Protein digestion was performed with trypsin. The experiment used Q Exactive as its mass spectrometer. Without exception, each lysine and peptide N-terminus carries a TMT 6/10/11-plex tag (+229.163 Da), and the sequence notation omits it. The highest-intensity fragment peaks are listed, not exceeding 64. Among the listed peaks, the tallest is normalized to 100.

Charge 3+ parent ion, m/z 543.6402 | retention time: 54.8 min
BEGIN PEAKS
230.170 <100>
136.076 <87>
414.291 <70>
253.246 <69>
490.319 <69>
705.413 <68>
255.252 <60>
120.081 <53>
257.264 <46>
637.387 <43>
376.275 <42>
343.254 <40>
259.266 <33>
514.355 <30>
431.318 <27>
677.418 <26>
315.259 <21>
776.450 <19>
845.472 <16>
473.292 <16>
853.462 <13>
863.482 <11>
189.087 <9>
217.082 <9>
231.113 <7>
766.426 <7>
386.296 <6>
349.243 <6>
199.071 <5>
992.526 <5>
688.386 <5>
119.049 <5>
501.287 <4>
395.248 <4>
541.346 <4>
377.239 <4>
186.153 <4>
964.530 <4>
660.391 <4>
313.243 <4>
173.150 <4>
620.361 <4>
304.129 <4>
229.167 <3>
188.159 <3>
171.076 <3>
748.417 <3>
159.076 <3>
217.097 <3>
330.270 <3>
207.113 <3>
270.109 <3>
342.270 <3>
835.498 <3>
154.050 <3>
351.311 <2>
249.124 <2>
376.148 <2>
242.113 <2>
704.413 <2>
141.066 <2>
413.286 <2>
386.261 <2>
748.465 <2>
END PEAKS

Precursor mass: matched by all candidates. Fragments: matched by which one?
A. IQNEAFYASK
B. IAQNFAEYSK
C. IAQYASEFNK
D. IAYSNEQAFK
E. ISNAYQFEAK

C: IAQYASEFNK. Counting the matched b and y ions gives 2 for A, 3 for B, 11 for C, 3 for D and 2 for E.

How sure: 99%
Identified fragments: 120.081 -> immonium F; 136.076 -> immonium Y; 141.066 -> AS-H2O internal; 159.076 -> AS internal; 189.087 -> SE-CO internal; 199.071 -> SE-H2O internal; 217.082 -> SE internal; 230.170 -> intact tag; 315.259 -> a1; 343.254 -> b1; 376.275 -> y1; 386.296 -> a2; 414.291 -> b2; 473.292 -> y2-NH3; 490.319 -> y2; 514.355 -> a3; 620.361 -> y3-NH3; 637.387 -> y3; 677.418 -> a4; 688.386 -> b4-NH3; 705.413 -> b4; 748.417 -> y4-H2O; 766.426 -> y4; 776.450 -> b5; 845.472 -> b6-H2O; 853.462 -> y5; 863.482 -> b6; 964.530 -> a7; 992.526 -> b7